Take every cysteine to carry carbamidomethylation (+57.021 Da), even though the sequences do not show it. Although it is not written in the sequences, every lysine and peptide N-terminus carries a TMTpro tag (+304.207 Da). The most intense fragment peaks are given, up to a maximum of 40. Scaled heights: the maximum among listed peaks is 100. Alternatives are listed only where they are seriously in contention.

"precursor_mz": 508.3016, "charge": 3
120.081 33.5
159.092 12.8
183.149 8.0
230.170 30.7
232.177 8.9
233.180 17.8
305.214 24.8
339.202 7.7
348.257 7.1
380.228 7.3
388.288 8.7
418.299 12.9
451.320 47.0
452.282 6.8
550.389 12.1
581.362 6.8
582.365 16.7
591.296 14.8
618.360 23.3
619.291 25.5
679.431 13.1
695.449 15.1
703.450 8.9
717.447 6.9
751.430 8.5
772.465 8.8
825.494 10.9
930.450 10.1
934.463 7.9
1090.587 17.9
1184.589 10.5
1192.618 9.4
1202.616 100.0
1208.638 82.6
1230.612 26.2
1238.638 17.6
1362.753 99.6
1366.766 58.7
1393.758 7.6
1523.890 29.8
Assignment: unidentified

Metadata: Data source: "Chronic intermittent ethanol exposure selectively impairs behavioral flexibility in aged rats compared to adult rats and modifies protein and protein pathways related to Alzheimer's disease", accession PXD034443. Sample origin: Rattus norvegicus. Experimental condition: material: hippocampus; time: aged (70 weeks old at start); tmt mix: ethanol gavage and water gavage rats; fraction: 5. The peptides come from proteins digested with trypsin. Spectra were acquired on Q Exactive HF.